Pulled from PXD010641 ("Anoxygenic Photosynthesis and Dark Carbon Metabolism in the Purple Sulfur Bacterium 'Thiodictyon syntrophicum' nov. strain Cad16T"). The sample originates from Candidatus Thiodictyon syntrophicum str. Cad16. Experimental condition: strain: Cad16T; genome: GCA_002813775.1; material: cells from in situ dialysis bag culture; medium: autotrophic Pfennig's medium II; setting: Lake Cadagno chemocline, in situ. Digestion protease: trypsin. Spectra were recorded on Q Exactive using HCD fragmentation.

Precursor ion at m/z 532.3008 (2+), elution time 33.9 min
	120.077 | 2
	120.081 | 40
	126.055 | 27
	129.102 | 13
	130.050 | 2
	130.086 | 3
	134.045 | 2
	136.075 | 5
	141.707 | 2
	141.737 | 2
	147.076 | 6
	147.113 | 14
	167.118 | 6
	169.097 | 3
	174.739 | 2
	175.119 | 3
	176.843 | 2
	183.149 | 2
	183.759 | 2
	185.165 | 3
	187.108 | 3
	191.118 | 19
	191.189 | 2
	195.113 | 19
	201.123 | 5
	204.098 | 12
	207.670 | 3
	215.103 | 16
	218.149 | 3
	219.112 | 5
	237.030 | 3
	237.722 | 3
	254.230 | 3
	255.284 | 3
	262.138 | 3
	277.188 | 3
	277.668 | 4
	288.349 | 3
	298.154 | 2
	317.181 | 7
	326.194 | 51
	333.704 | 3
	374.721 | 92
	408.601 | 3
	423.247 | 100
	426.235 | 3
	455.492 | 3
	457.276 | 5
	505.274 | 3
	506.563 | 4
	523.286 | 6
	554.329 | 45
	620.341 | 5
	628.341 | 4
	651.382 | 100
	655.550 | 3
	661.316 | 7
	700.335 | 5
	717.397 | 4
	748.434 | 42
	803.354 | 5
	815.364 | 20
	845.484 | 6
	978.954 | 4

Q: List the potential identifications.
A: FAPPPPPAAAK 0.99

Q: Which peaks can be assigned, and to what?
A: {"imm F": 120.08, "y1-H2O": 129.10, "y1-NH3": 130.09, "y1": 147.11, "int. PP-CO": 167.12, "int. AP": 169.10, "a2": 191.12, "int. PP": 195.11, "y2-NH3": 201.12, "y2": 218.15, "b2": 219.11, "y6++": 277.67, "b3-H2O": 298.15, "y7++": 326.19, "y8++": 374.72, "y9++": 423.25, "y5": 457.28, "int. PPPAAA": 505.27, "y6": 554.33, "y7": 651.38, "y8": 748.43, "y9": 845.48}

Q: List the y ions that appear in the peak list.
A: y1, y2, y5, y6, y7, y8 and y9.